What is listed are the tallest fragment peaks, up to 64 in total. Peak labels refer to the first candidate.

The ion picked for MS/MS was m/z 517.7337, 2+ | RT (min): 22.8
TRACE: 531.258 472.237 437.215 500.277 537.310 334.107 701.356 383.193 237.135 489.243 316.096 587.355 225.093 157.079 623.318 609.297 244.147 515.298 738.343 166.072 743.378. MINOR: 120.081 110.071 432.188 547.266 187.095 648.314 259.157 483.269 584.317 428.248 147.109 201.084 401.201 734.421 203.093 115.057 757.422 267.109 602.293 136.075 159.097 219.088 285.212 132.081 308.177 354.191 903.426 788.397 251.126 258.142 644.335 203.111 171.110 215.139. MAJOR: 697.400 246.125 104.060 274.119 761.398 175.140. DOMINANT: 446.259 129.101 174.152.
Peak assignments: y3 +HEF = 432.19 | y4 +V = 531.26 | y5 +A = 602.29 | y6 +V = 701.36 | y7 +S = 788.40 | y8 +D = 903.43 | b3 +MDS = 334.11 | b3-H2O = 316.10 | immonium H = 110.07 | immonium F = 120.08
First choice: MDSVAVHEF - 90%
Mods: none
Molecular formula: C45H67N11O15S
Calculated monoisotopic mass: 1033.4539 Da
Share of listed intensity explained: 11%
Backbone bonds with an ion: 6 of 8
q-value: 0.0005

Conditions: Enzyme: trypsin.